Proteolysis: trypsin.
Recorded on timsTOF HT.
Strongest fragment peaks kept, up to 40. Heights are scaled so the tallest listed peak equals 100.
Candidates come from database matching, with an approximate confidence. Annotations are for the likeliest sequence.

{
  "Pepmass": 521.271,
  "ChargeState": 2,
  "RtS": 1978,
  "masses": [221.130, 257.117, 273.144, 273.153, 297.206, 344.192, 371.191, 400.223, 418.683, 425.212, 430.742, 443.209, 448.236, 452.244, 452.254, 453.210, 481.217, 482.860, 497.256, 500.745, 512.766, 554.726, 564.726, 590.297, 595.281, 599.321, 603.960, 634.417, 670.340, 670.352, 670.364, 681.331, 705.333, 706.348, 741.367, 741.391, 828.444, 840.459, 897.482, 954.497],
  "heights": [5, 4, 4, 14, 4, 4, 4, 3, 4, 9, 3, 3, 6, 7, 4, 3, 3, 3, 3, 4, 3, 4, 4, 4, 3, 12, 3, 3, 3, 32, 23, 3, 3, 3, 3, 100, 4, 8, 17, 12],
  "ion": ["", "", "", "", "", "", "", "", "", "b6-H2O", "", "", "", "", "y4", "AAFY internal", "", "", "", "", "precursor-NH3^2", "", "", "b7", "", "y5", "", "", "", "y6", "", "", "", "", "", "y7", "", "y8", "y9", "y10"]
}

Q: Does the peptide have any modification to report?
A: The answer is no.

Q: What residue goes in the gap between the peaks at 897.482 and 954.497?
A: Taking the difference yields 57.015, in agreement with glycine (G), residue mass 57.021.

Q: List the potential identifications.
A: SGGVAAFYAAK
Confidence in the match: 0.99

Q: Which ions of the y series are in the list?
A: y4, y5, y6, y7, y8, y9 and y10.

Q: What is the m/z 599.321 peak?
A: The ion observed at m/z 599.321 is y5. It represents the last 5 residues (FYAAK), charge 1+.

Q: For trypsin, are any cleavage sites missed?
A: No missed cleavages.